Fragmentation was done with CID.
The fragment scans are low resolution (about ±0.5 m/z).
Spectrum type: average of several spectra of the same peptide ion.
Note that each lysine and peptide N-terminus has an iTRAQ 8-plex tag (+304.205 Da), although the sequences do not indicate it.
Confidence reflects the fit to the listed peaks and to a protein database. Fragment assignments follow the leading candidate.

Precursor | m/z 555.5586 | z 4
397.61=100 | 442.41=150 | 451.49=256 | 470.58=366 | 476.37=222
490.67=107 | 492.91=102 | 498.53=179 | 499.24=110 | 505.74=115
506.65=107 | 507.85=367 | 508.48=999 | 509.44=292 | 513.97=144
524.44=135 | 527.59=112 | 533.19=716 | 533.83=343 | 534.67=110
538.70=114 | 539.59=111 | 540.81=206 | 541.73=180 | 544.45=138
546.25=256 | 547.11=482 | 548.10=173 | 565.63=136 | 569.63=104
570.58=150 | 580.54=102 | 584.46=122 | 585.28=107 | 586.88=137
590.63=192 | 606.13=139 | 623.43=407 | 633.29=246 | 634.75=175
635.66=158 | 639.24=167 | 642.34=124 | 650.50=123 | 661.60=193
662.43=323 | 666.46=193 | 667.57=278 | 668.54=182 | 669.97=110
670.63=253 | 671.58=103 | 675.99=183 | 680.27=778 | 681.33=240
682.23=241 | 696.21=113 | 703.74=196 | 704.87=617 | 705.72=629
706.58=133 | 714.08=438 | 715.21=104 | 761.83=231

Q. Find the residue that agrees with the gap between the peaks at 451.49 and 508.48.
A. gap=56.99; residue=glycine (G); residue mass=57.02

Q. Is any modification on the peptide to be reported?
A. Nope.

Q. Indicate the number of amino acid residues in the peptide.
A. Peptide length = 16 residues.

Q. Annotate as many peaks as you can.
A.
451.49 y1+ +K
508.48 y2+ +G
623.43 y3+ +D
680.27 y4+ +G
540.81 y8++
570.58 b8++
670.63 b10++ +EA
714.08 b11++ +S
509.44 y2+ isotope
681.33 y4+ isotope

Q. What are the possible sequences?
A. LGHADLVEEASLGDGK
Probability correct: 0.99

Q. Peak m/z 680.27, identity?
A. You are looking at y4+ at m/z 680.27, which corresponds to the last 4 residues (GDGK), charge 1+.

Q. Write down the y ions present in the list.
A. y1, y2, y3, y4 and y8.

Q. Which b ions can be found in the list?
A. b8, b10 and b11.